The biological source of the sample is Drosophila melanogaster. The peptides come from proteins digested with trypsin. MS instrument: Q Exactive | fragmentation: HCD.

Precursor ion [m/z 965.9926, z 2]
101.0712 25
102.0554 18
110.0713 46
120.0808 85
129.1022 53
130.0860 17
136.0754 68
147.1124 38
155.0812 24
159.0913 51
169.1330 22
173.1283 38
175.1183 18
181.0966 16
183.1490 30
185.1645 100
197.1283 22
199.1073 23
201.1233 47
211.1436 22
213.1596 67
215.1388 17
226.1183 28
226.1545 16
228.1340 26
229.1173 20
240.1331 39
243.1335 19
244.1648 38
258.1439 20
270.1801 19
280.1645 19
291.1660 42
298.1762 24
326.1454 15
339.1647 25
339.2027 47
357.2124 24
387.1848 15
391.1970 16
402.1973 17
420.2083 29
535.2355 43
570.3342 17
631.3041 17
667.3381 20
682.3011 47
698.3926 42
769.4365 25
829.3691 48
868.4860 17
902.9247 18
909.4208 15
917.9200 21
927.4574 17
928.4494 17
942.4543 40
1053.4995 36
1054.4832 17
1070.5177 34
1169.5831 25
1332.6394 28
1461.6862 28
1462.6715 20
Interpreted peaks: 185.1645 a2, 120.0808 imm(F), 136.0754 imm(Y), 213.1596 b2, 129.1022 y1-H2O, 829.3691 y7, 682.3011 y6, 201.1233 SI internal, 339.2027 b4-H2O, 535.2355 y5, 291.1660 y3, 942.4543 y8, 240.1331 GSI-H2O internal, 147.1124 y1, 173.1283 SI-CO internal, 1070.5177 y9, 420.2083 y4, 1332.6394 y11, 1461.6862 y12, 228.1340 VQ internal, 101.0712 imm(Q), 1169.5831 y10, 357.2124 b4, 258.1439 GSI internal, 270.1801 b3, 243.1335 IE internal, 102.0554 imm(E), 402.1973 y4-H2O, 215.1388 IE-CO internal, 130.0860 y1-NH3, 391.1970 YVQ internal, 387.1848 GSIE internal
Interpretation: IVGSIEYVQLFFDESGK [99%]
Mods: none
Intensity explained: 61%
Bonds covered: 14 of 16
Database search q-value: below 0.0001
Protein: FI21236p1 (rump, Q9VHC7)
Position in protein: 80-96
Observed mass: 1929.971 Da
Residues whose order the peaks leave open: I1-V2, S15-G16